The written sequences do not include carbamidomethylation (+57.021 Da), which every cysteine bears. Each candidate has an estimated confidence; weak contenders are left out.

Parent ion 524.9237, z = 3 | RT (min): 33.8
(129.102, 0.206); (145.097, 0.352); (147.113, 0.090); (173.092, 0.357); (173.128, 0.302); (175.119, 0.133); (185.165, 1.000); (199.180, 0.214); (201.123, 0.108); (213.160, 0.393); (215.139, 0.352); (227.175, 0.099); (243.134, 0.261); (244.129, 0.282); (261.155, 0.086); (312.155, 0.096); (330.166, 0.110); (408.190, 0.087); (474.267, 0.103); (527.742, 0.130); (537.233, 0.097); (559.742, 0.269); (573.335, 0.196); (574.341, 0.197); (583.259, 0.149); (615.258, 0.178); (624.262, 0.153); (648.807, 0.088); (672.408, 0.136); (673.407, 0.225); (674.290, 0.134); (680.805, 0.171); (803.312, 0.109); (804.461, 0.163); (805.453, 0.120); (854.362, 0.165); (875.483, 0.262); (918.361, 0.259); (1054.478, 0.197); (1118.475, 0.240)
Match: VLLESLDEHEM[Oxidation]GGK
Match confidence: 0.99
Calculated mass: 1571.7501 Da; Error: -0.5 ppm; Bond coverage: 9 of 13; Order taken from the database: V1-L2, S5-L6, D7-E8
Fragment assignments: y1-H2O = 129.102; y1 = 147.113; internal SL-CO = 173.128; a2 = 185.165; internal LL-CO = 199.180; internal SL = 201.123; b2 = 213.160; internal LE-CO = 215.139; internal LL = 227.175; internal LE = 243.134; y3-NH3 = 244.129; y3 = 261.155; internal LES-H2O = 312.155; internal LES = 330.166; y4 = 408.190; y10-CH4SO^2 = 527.742; y5 = 537.233; y10^2 = 559.742; y11-H2O^2 = 615.258; y11^2 = 624.262; y12-CH4SO^2 = 648.807; y6 = 674.290; y12^2 = 680.805; y8-CH4SO = 854.362; y8 = 918.361; y10-CH4SO = 1054.478; y10 = 1118.475

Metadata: Experimental condition: organism: Metallosphaera javensis; material: whole cells; treatment: none (host monoculture). The enzyme used for digestion was trypsin. The measurements used Orbitrap Exploris 480 as the mass spectrometer and HCD for fragmentation.